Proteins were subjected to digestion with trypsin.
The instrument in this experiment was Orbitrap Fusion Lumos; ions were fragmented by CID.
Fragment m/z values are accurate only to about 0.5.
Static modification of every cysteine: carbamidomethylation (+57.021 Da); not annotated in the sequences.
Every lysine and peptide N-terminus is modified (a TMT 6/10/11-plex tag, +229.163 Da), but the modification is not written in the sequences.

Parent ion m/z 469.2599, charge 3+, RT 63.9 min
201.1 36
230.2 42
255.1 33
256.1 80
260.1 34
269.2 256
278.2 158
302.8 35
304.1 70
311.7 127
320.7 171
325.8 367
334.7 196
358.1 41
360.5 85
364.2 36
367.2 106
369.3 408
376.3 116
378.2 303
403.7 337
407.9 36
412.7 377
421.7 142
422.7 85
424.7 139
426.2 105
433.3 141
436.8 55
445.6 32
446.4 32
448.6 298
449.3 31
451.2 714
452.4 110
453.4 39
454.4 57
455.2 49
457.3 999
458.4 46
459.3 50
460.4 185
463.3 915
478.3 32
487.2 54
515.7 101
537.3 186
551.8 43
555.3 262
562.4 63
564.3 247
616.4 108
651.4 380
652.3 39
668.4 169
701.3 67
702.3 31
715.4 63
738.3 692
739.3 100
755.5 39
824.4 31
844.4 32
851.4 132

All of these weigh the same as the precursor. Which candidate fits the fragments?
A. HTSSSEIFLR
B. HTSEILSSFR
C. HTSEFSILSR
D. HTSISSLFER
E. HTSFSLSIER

D.

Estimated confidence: 99%
Annotation: y2 at 304.1 | y3 at 451.2 | y4 at 564.3 | y5 at 651.4 | y6 at 738.3 | y7 at 851.4 | y7^2 at 426.2 | b1 at 367.2 | b3 at 555.3 | b3^2 at 278.2 | b4 at 668.4 | b4^2 at 334.7 | b5 at 755.5 | b5^2 at 378.2 | b6^2 at 421.7 | b7^2 at 478.3 | b8^2 at 551.8 | b9^2 at 616.4 | y3-H2O at 433.3 | b3-H2O at 537.3 | b6-H2O at 824.4 | b6-H2O^2 at 412.7 | b5-H2O^2 or y6^2 at 369.3 | parent-H2O^3 at 463.3 | y3+i at 452.4 | y5+i at 652.3 | y6+i at 739.3